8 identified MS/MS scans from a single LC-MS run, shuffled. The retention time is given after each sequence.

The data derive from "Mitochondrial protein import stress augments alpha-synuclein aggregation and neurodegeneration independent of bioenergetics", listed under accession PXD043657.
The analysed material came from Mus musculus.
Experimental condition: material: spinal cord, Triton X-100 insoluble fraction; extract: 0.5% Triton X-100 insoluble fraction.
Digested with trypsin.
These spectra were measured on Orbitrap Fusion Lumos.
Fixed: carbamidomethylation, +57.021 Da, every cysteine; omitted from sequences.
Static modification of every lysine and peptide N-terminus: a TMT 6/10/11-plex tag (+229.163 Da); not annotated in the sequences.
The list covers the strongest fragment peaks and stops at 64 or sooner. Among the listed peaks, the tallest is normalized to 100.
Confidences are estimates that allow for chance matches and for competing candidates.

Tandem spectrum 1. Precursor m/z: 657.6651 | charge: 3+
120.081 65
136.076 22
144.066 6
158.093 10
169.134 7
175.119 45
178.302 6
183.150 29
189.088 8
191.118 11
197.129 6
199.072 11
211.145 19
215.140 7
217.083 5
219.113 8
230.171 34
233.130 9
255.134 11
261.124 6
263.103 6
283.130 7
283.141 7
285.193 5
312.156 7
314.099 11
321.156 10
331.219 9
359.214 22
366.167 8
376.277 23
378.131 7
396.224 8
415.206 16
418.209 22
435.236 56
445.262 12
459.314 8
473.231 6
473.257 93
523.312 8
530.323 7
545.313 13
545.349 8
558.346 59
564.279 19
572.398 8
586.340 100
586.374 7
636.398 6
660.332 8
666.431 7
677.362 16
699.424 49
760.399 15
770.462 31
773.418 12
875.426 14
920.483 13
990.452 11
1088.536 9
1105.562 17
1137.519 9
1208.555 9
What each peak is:
120.081  imm. F
136.076  imm. Y
158.093  y1-NH3
175.119  y1
191.118  internal-AF-CO
219.113  internal-AF
230.171  whole tag
233.130  internal-PY-CO
261.124  internal-PY
263.103  internal-FD
321.156  y2-NH3
331.219  a1
359.214  b1
378.131  internal-FDD
418.209  y3-NH3
435.236  y3
445.262  a2
473.257  b2
558.346  a3
564.279  y4
586.340  b3
660.332  y5-NH3
677.362  y5
699.424  b4
760.399  y6-CH4SO
770.462  b5
875.426  y7-CH4SO
990.452  y8-CH4SO
1137.519  y9-CH4SO
1208.555  y10-CH4SO
Putative peptide: ENIIAFDDM(+15.99)IEPYR, 0.99
Recorded at 102.7 min

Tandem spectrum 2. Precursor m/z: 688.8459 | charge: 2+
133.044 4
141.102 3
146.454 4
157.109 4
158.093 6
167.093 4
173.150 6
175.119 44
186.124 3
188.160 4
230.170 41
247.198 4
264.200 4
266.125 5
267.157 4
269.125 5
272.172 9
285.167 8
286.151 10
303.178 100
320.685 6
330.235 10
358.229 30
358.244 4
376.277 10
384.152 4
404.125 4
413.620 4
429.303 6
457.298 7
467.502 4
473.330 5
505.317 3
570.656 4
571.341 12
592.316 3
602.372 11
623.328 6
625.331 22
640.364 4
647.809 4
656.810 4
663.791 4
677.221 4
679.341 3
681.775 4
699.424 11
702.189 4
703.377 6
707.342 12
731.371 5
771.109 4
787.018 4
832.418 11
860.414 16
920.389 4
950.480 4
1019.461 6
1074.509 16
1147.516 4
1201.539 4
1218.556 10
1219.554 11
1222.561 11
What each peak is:
133.044  imm. C(cam)
157.109  y1-H2O
158.093  y1-NH3
175.119  y1
230.170  whole tag
285.167  y2-H2O
286.151  y2-NH3
303.178  y2
330.235  a1
358.229  b1
404.125  internal-NCE
429.303  a2
457.298  b2
571.341  b3
703.377  a4
731.371  b4
832.418  a5
860.414  b5
920.389  y7
1019.461  y8
1074.509  b7
Putative peptide: QVNCEVDQR, 0.99
Recorded at 26.0 min

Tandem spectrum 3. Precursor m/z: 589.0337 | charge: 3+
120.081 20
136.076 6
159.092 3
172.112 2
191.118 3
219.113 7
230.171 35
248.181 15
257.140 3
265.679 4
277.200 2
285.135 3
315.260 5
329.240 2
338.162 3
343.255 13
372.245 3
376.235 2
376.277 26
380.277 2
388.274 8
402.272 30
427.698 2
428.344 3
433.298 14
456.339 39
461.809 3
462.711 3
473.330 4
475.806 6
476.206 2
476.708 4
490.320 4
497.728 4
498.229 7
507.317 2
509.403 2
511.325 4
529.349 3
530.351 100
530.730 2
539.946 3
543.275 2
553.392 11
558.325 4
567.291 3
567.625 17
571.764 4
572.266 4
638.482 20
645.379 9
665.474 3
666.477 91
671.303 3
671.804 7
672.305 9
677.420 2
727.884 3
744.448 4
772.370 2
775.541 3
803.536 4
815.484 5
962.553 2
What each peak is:
120.081  imm. F
191.118  internal-FA-CO
219.113  internal-FA
230.171  whole tag
257.140  internal-HF-CO
265.679  y3 2+
285.135  internal-HF
315.260  a1
343.255  b1
376.277  y1
402.272  b5 2+
428.344  a2
433.298  y2
456.339  b2
475.806  b6 2+
511.325  b7 2+
530.351  y3
553.392  b3
638.482  a4
645.379  y4
666.477  b4
744.448  y5
775.541  a5
803.536  b5
815.484  y6
962.553  y7
Putative peptide: LLPLHFAVDPGK, 0.99
Recorded at 103.7 min

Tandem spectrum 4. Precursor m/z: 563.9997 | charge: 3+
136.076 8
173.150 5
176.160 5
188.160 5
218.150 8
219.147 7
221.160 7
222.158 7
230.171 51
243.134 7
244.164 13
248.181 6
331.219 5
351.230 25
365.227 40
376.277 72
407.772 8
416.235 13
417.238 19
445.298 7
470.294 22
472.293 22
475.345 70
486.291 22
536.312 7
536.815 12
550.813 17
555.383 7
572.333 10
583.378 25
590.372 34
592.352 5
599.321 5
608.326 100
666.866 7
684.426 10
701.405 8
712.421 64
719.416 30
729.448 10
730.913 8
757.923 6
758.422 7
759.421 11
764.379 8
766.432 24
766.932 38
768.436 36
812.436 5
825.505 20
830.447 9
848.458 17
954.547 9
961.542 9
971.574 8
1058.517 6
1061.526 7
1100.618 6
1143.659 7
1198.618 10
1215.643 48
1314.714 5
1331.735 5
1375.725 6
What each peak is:
230.171  whole tag
243.134  internal-LE
244.164  b2 2+
331.219  b1
365.227  b4 2+
376.277  y1
470.294  b2-NH3
475.345  y2
486.291  b6 2+
550.813  b7 2+
583.378  b3-NH3
590.372  y3
599.321  b8-H2O 2+
608.326  b8 2+
701.405  y4-H2O
712.421  b4-NH3
719.416  y4
729.448  b4
825.505  b5-NH3
830.447  y5-H2O
848.458  y5
954.547  b6-NH3
961.542  y6
971.574  b6
1100.618  b7
1198.618  b8-NH3
1215.643  b8
1314.714  b9
Putative peptide: TRLELEEDVK, 0.99
Recorded at 74.5 min

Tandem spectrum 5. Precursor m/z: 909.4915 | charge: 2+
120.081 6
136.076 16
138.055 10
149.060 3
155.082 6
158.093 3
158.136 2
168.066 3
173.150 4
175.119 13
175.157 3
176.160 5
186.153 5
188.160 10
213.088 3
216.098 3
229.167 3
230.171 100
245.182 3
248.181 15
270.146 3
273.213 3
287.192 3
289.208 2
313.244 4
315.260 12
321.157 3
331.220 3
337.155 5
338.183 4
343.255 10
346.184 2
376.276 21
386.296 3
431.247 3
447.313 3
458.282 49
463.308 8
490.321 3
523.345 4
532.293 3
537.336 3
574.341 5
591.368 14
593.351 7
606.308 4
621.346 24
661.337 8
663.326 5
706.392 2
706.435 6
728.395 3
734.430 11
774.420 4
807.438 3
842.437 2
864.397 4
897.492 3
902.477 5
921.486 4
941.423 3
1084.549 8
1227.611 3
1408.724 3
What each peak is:
136.076  imm. Y
216.098  internal-NT
230.171  whole tag
315.260  a1
343.255  b1
376.276  y1
458.282  b2
463.308  y2
574.341  y3-NH3
591.368  y3
593.351  a3
621.346  b3
706.392  y4
706.435  a4
734.430  b4
807.438  y5
897.492  b5
921.486  y6
1084.549  y7
1227.611  b8
Putative peptide: IDYIYNTDQSK, 0.99
Recorded at 87.6 min

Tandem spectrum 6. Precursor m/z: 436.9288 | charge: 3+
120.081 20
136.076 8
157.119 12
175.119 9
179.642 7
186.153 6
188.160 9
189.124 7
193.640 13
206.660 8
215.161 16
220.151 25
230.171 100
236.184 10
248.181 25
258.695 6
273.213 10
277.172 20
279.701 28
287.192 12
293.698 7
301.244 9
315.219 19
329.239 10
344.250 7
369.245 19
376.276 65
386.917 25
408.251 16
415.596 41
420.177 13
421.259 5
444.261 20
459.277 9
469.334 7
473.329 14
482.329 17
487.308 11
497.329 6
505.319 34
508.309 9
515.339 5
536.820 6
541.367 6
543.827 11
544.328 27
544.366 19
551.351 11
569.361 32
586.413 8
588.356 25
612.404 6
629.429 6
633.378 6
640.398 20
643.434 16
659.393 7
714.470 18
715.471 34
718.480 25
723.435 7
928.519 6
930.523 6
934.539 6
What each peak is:
193.640  b1 2+
230.171  whole tag
293.698  b3 2+
376.276  y1
415.596  precursor-CH4SO 3+
482.329  b2-NH3
487.308  y2-H2O
505.319  y2
569.361  b3-NH3
588.356  y3-CH4SO
640.398  b4-NH3
659.393  y4-CH4SO
Putative peptide: RLSAM(+15.99)EK, 0.95
Recorded at 42.5 min

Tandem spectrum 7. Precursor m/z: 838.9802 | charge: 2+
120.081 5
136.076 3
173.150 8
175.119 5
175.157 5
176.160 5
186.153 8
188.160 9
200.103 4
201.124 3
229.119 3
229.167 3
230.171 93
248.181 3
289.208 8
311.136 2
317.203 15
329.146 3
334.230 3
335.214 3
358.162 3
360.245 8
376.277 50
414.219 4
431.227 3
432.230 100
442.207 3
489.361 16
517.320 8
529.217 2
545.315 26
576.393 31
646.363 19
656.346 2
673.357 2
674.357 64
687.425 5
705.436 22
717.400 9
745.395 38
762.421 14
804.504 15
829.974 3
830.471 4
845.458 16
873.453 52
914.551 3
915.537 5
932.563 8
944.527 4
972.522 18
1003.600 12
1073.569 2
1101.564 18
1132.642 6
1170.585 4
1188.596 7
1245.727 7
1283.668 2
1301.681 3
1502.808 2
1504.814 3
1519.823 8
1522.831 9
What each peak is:
200.103  internal-AQ
201.124  internal-SL
229.119  internal-DL
230.171  whole tag
289.208  a1
311.136  internal-EAQ-H2O
317.203  b1
329.146  internal-EAQ
358.162  internal-DLE
376.277  y1
414.219  b2-H2O
432.230  b2
489.361  y2
517.320  a3
545.315  b3
576.393  y3
646.363  a4
656.346  b4-H2O
674.357  b4
687.425  y4-H2O
705.436  y4
717.400  a5
745.395  b5
804.504  y5
829.974  precursor-H2O 2+
830.471  precursor-NH3 2+
845.458  a6
873.453  b6
914.551  y6-H2O
915.537  y6-NH3
932.563  y6
944.527  a7
972.522  b7
1003.600  y7
1073.569  a8
1101.564  b8
1132.642  y8
1170.585  b9-H2O
1188.596  b9
1245.727  y9
1283.668  b10-H2O
1301.681  b10
Putative peptide: SDLEAQVESLK, 0.99
Recorded at 92.7 min

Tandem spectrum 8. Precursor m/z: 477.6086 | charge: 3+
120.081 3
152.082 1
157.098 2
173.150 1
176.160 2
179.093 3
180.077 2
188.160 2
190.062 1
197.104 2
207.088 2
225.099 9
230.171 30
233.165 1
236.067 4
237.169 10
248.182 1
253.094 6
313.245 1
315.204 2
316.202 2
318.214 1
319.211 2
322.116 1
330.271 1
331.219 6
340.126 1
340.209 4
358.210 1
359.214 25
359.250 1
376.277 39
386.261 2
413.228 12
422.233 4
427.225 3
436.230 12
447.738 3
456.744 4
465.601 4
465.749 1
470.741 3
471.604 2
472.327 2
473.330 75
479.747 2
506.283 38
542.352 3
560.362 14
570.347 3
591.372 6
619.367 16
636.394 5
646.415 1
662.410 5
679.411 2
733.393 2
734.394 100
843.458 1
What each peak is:
120.081  imm. F
197.104  internal-HS-CO
207.088  internal-HS-H2O
225.099  internal-HS
230.171  whole tag
237.169  y2 2+
253.094  internal-DH
322.116  internal-DHS-H2O
331.219  a1
340.126  internal-DHS
340.209  y4-H2O 2+
359.214  b1
359.250  y1-NH3
376.277  y1
427.225  b5-H2O 2+
436.230  b5 2+
470.741  b6-H2O 2+
471.604  precursor-H2O 3+
473.330  y2
479.747  b6 2+
506.283  b2
542.352  y3-H2O
560.362  y3
591.372  a3
619.367  b3
679.411  y4-H2O
734.394  b4
Putative peptide: EFIDHSPK, 0.99
Recorded at 59.0 min